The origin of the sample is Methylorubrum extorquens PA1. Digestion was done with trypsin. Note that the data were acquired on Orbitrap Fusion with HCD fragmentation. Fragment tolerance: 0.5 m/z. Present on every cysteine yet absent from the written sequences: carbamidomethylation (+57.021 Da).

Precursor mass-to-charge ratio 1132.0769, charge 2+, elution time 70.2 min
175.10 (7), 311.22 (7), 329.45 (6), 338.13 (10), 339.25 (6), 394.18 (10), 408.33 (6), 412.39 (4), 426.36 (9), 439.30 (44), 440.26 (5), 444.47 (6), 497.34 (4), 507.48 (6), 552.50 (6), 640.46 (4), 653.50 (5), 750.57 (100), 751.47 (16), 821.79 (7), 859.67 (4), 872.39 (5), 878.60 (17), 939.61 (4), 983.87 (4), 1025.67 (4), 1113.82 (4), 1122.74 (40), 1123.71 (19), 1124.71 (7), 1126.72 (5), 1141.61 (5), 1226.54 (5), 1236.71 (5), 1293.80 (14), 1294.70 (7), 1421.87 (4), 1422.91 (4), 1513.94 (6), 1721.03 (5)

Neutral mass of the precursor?
In daltons, 2262.139, from (m/z − 1.00728) × 2.

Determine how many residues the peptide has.
Residue count: 21.

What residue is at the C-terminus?
R, arginine.

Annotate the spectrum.
y1	175.10
a4	329.45
y2	338.13
b5-H2O	426.36
y3	439.30
y3 isotope	440.26
b5	444.47
y4	552.50
b7-NH3	640.46
y5	653.50
y6	750.57
y6 isotope	751.47
y7	878.60
y8	1025.67
a12	1113.82
y9	1122.74
b12	1141.61
y10	1236.71
y11	1293.80
y11 isotope	1294.70
y12	1421.87
y12 isotope	1422.91
b15	1513.94
y15	1721.03

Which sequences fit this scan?
1. VGSISVNNAQGNPFQPTITYR: 99%

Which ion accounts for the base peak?
You are looking at y6 at m/z 750.57, which corresponds to the last 6 residues (PTITYR), charge 1+.

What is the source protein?
TonB-dependent receptor (BK022_10100, A0A1S1P1B2), residues 102 to 122 (shared; other genes: 2).